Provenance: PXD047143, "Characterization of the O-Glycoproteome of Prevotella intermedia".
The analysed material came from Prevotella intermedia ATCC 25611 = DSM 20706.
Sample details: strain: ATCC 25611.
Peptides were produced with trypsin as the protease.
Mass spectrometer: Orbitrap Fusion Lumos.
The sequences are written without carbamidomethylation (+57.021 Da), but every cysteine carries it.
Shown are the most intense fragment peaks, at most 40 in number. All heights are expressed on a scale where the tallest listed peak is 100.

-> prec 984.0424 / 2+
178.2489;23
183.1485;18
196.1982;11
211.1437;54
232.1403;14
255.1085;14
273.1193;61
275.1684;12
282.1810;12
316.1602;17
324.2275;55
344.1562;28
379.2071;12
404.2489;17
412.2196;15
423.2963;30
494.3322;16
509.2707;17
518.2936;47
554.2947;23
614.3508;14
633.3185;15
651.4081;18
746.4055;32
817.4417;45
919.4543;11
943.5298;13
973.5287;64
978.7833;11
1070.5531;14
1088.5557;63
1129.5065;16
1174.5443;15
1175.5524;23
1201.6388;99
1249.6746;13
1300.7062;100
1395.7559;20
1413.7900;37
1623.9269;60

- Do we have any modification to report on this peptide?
  No, none to report.

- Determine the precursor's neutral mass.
  By the relation M = (m/z − 1.00728) × 2, M is 1966.070 Da.

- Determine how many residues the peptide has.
  Peptide length = 20 residues.

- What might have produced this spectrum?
  ASNAPLIVIDGVALDNTGVK (99%)

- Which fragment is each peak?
  y4+ 404.2489 | y5+ 518.2936 | y6+ 633.3185 | y7+ 746.4055 | y8+ 817.4417 | y10+ 973.5287 | y11+ 1088.5557 | y12+ 1201.6388 | y13+ 1300.7062 | y14+ 1413.7900 | y16+ 1623.9269 | b3+ 273.1193 | b4+ 344.1562 | b6+ 554.2947 | y11-H2O+ 1070.5531 | b3-H2O+ 255.1085 | a4+ 316.1602 | internal PL-CO 183.1485 | internal PL 211.1437 | internal APL 282.1810 | internal PLI 324.2275 | internal PLIV 423.2963 | internal PLIVID 651.4081

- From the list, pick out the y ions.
  y4, y5, y6, y7, y8, y10, y11, y12, y13, y14 and y16.

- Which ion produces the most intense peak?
  The signal at m/z 1300.7062 is annotated y13+: the last 13 residues (VIDGVALDNTGVK), charge 1+.

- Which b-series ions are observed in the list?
  b3, b4 and b6.